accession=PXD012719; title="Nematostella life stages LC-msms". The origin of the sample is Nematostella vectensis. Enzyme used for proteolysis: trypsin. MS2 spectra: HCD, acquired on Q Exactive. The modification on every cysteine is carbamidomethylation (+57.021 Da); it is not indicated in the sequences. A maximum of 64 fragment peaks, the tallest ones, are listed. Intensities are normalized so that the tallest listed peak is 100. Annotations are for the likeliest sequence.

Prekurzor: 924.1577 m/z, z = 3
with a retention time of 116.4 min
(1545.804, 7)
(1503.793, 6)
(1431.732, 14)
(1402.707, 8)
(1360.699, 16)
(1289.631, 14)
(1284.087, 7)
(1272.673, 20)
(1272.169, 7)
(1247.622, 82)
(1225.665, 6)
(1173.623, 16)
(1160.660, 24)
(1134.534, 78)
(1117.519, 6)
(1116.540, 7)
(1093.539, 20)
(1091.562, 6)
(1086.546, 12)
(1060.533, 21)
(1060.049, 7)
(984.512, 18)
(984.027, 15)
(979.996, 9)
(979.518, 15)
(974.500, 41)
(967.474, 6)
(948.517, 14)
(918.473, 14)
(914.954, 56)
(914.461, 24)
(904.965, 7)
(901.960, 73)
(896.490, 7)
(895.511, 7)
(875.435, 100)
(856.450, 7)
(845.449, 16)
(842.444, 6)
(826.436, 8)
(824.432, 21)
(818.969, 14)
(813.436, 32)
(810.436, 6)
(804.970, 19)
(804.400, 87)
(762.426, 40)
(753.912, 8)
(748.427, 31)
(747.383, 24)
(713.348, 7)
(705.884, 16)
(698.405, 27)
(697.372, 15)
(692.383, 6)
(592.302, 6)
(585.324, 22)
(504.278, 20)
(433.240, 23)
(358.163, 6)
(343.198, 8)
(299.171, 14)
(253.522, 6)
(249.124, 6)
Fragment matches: 433.240 y5+, 504.278 y6+, 747.383 y8+, 804.400 y9+, 875.435 y10+, 974.500 y11+, 1134.534 y12+, 1247.622 y13+, 1360.699 y14+, 1431.732 y15+, 1545.804 y16+, 979.518 y20++, 343.198 b3+, 585.324 b5+, 698.405 b6+, 813.436 b7+, 984.512 b9+, 1225.665 b11+, 705.884 b13++, 762.426 b14++, 818.969 b15++, 948.517 b17++, 984.027 b18++, 1116.540 y12-H2O+, 1117.519 y12-NH3+, 967.474 b9-NH3+, 697.372 b13-NH3++, 753.912 b14-NH3++, 918.473 p-NH3+++, 299.171 int(LNA), 358.163 int(DEL)
Call: KVDELLDGNKLNAIICVAGGWAGGTAK, confident
Elemental formula: C121H200N34O38S
Theoretical neutral mass: 2769.4483 Da
Error: +1.1 ppm
Intensity explained: 62%
Order taken from the database: K1-D3, E4-L5, G8-N9, K10-L11, G20-W21, G23-K27